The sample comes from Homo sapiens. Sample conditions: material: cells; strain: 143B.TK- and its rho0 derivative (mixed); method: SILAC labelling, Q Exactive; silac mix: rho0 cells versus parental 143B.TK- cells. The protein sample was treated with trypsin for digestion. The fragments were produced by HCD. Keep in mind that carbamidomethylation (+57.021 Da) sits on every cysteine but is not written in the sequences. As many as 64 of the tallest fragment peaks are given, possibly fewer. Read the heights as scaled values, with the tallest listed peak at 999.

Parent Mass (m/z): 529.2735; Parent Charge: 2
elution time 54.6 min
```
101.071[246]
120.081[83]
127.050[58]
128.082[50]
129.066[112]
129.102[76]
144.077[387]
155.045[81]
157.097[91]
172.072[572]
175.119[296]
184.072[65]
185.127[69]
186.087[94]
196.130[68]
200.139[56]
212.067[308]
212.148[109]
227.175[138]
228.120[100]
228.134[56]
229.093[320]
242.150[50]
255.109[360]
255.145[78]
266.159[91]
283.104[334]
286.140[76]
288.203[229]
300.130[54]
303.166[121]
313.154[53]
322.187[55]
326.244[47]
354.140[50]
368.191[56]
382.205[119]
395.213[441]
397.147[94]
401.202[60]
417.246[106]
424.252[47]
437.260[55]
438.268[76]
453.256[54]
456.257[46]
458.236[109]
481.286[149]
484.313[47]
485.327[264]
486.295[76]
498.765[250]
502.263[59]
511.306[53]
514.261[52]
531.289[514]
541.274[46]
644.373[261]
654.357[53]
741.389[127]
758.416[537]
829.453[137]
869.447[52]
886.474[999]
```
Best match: [Carbamyl]-QGANINEIR
Assignment confidence: firm, 99%
Modified residues: carbamylation on the N-terminus; Monoisotopic mass: 1056.5312 Da; Mass error: +1.2 ppm; Explained intensity: 60%; Cleavages seen: 8 of 8; Organism: Homo sapiens; Order taken from the database: none
Fragment assignments: y8 (886.47) | b1 (172.07) | y6 (758.42) | y4 (531.29) | a1 (144.08) | b3-NH3 (283.10) | b2 (229.09) | b2-NH3 (212.07) | y1 (175.12) | y5 (644.37) | immonium Q (101.07) | y2 (288.20) | y7 (829.45) | y6-NH3 (741.39) | GA internal (129.07) | y3 (417.25) | AN internal (186.09) | b4-NH3 (397.15) | NI-CO internal (200.14) | NI internal (228.13) | b3 (300.13) | y4-NH3 (514.26) | y8-NH3 (869.45)